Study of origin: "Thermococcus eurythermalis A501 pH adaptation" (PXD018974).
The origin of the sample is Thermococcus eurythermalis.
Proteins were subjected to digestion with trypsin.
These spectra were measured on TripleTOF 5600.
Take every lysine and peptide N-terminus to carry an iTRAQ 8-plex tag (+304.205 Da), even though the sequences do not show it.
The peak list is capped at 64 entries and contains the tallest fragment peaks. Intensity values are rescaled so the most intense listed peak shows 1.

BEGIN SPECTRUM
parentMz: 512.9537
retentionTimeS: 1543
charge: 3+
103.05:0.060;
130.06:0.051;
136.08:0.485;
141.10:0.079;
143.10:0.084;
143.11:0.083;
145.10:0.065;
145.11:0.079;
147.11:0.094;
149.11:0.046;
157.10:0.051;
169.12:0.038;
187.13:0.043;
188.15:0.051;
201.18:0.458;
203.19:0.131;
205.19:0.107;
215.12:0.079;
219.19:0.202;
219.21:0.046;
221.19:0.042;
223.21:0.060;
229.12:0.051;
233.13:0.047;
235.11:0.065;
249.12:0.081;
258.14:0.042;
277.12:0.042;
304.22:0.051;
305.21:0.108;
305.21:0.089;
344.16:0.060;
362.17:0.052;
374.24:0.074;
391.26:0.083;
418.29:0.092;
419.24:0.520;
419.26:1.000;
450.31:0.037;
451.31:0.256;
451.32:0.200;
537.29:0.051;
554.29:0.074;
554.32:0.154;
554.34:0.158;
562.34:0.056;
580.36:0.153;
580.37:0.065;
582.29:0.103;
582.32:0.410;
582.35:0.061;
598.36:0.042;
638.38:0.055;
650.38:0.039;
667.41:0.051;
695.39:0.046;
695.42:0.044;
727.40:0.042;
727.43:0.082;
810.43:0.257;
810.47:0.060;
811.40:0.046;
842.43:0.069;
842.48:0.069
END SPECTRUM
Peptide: NYLDFEK
Conf.: very high
Modifications: only the fixed ones | Monoisotopic mass: 1535.8445 Da | Explained intensity: 44% | Backbone bonds with an ion: 6 of 6 | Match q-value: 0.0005 | Precursor neutral mass: 1535.839 Da
What each peak is:
m/z 136.08: imm. Y
m/z 229.12: int LD
m/z 249.12: int FE-28
m/z 277.12: int FE
m/z 305.21: cleaved tag
m/z 391.26: a1
m/z 419.26: b1
m/z 451.32: y1
m/z 554.32: a2
m/z 562.34: y2-18
m/z 580.36: y2
m/z 582.32: b2
m/z 667.41: a3
m/z 695.39: b3
m/z 727.43: y3
m/z 810.43: b4
m/z 842.48: y4